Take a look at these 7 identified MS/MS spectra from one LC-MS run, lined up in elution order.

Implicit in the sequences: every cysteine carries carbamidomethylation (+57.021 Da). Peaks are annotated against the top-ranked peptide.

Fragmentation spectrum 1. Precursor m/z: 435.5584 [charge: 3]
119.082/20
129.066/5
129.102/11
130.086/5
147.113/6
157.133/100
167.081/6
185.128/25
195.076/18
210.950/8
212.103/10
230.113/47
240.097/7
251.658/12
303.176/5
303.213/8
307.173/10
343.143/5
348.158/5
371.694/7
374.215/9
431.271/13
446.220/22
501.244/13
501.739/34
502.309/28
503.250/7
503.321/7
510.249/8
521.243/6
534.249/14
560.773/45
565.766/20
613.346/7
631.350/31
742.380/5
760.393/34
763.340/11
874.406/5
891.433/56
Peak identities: y1-H2O (129.102), y1-NH3 (130.086), y1 (147.113), a2 (157.133), b2 (185.128), int. TQ-H2O (212.103), int. TQ (230.113), y4++ (251.658), y2 (303.213), y5-H2O++ (307.173), y6-H2O++ (371.694), y3 (431.271), y7++ (446.220), y8-H2O++ (501.244), y8-NH3++ (501.739), y4 (502.309), y8++ (510.249), y9++ (560.773), y5-H2O (613.346), y5 (631.350), y6-H2O (742.380), y6 (760.393), y7 (891.433)
Putative peptide: ALTQMEEAQRK
Confidence: confident, 99%
Mods: none
Theoretical neutral mass: 1303.6554 Da
Neutral mass: 1303.653 Da
Order not shown by the fragments: A1-L2

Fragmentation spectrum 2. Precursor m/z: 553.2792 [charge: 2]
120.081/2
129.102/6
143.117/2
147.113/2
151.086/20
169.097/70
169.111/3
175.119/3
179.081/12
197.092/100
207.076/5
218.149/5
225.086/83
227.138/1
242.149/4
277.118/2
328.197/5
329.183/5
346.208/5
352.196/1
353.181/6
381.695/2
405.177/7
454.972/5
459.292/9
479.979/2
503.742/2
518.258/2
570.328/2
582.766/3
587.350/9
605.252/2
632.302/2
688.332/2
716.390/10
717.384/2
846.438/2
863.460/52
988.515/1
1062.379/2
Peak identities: imm F (120.081), y1-H2O (129.102), y1 (147.113), y2 (218.149), b2-H2O (225.086), int. QL (242.149), int. FE (277.118), y3-H2O (328.197), y3-NH3 (329.183), y3 (346.208), int. FEQ (405.177), y4 (459.292), int. FEQL (518.258), y5-NH3 (570.328), y5 (587.350), y6 (716.390), y7-NH3 (846.438), y7 (863.460)
Putative peptide: (+42.01)-EAFEQLQAK
Confidence: confident, 99%
Mods: acetylation on the N-terminus
Theoretical neutral mass: 1104.5451 Da
Neutral mass: 1104.544 Da
Order not shown by the fragments: E1-A2

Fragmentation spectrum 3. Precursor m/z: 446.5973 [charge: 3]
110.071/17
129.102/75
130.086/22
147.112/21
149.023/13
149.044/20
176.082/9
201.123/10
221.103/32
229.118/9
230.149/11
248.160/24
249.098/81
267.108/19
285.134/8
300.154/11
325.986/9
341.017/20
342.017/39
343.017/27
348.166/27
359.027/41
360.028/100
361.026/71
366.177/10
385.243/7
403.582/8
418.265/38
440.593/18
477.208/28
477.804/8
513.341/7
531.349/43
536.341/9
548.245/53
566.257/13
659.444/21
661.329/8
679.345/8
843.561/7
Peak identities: imm H (110.071), y1-H2O (129.102), y1-NH3 (130.086), y1 (147.112), y4-NH3++ (201.123), int. VE (229.118), y2-H2O (230.149), y2 (248.160), b2-H2O (249.098), b2 (267.108), int. VEA (300.154), b3-H2O (348.166), b3 (366.177), int. IGLT (385.243), y11+++ (403.582), y4 (418.265), precursor-H2O+++ (440.593), b4-H2O (477.208), y9-H2O++ (477.804), y5-H2O (513.341), y5 (531.349), y10++ (536.341), b5-H2O (548.245), b5 (566.257), y6 (659.444), b6-H2O (661.329), b6 (679.345), y8 (843.561)
Putative peptide: EHVEAIKIGLTK
Confidence: confident, 99%
Mods: none
Theoretical neutral mass: 1336.7715 Da
Neutral mass: 1336.770 Da
Order not shown by the fragments: G9-L10

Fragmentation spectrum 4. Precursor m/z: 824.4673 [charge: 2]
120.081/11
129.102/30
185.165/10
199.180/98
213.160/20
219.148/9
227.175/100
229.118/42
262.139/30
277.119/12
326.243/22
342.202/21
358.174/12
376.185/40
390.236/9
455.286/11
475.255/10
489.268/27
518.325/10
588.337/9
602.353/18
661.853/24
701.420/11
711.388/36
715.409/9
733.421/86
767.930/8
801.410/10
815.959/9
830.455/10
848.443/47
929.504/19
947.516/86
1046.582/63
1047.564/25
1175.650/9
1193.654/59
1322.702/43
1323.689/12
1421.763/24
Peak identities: imm F (120.081), y1-H2O (129.102), int. LV-CO (185.165), a2 (199.180), int. LV (213.160), b2 (227.175), int. VE (229.118), y2 (262.139), int. EF (277.119), b3 (326.243), int. LVE (342.202), int. VEF-H2O (358.174), int. VEF (376.185), y3 (390.236), b4 (455.286), int. VEFV (475.255), int. LVEF (489.268), y4 (518.325), b5 (602.353), y11++ (661.853), b6 (701.420), y12++ (711.388), y6-H2O (715.409), y6 (733.421), y13++ (767.930), precursor-NH3++ (815.959), y7 (848.443), y8-H2O (929.504), y8 (947.516), y9 (1046.582), y10-H2O (1175.650), y10 (1193.654), y11 (1322.702), y12 (1421.763)
Putative peptide: ILVEFVVDSQKKDK
Confidence: confident, 99%
Mods: none
Theoretical neutral mass: 1646.9243 Da
Neutral mass: 1646.920 Da
Order not shown by the fragments: S9-Q10, D13-K14

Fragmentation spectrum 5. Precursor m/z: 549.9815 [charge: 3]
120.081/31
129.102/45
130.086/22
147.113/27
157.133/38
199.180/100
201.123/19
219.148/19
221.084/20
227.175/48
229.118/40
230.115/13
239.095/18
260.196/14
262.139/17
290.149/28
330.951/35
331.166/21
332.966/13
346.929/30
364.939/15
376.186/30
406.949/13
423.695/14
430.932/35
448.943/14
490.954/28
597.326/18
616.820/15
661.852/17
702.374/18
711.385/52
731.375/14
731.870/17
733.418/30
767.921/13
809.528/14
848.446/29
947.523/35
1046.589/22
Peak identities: imm F (120.081), y1-H2O (129.102), y1-NH3 (130.086), y1 (147.113), a2 (199.180), int. VE-CO (201.123), b2 (227.175), int. VE (229.118), y2 (262.139), int. VEF (376.186), y10++ (597.326), y11++ (661.852), y12-H2O++ (702.374), y12++ (711.385), y6 (733.418), y13++ (767.921), y7 (848.446), y8 (947.523), y9 (1046.589)
Putative peptide: ILVEFVVDSQKKDK
Confidence: confident, 99%
Mods: none
Theoretical neutral mass: 1646.9243 Da
Neutral mass: 1646.923 Da
Order not shown by the fragments: S9-K12

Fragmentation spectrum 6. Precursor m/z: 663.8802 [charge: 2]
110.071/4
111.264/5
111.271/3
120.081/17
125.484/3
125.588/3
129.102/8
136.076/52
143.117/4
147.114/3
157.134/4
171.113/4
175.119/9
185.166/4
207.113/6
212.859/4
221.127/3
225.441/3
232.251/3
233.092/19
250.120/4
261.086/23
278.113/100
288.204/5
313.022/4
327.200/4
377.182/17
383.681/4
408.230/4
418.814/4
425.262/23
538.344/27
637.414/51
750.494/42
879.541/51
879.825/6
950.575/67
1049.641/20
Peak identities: imm H (110.071), imm Y (136.076), int. VA-CO (143.117), int. VA (171.113), y1 (175.119), a2 (250.120), b2-NH3 (261.086), b2 (278.113), y2 (288.204), b3 (377.182), y3-NH3 (408.230), y3 (425.262), y4 (538.344), y5 (637.414), y6 (750.494), y7 (879.541), y8 (950.575), y9 (1049.641)
Putative peptide: YNVAEIVIHIR
Confidence: confident, 99%
Mods: none
Theoretical neutral mass: 1325.7456 Da
Neutral mass: 1325.746 Da
Order not shown by the fragments: Y1-N2

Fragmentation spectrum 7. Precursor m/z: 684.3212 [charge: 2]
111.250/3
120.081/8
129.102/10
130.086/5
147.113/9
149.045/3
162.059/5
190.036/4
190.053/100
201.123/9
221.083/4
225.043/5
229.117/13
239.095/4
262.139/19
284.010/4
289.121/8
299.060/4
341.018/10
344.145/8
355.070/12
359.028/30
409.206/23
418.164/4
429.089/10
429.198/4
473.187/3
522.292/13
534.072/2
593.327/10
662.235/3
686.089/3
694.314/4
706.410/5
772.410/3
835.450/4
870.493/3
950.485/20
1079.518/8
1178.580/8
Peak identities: imm F (120.081), y1-H2O (129.102), y1-NH3 (130.086), y1 (147.113), a1 (162.059), b1 (190.053), int. VE-CO (201.123), int. VE (229.117), y2 (262.139), b2 (289.121), int. VED (344.145), y3 (409.206), b3 (418.164), int. DELA (429.198), int. VEDE (473.187), y4 (522.292), y5 (593.327), b5 (662.235), y6 (706.410), y7 (835.450), y8 (950.485), y9 (1079.518), y10 (1178.580)
Putative peptide: (+42.01)-M(+15.99)VEDELALFDK
Confidence: confident, 99%
Mods: acetylation on the N-terminus and oxidation on M1
Theoretical neutral mass: 1366.6326 Da
Neutral mass: 1366.628 Da
Order not shown by the fragments: none

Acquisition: Species: Homo sapiens. Protease for the digest: trypsin. Ion dissociation was performed by HCD.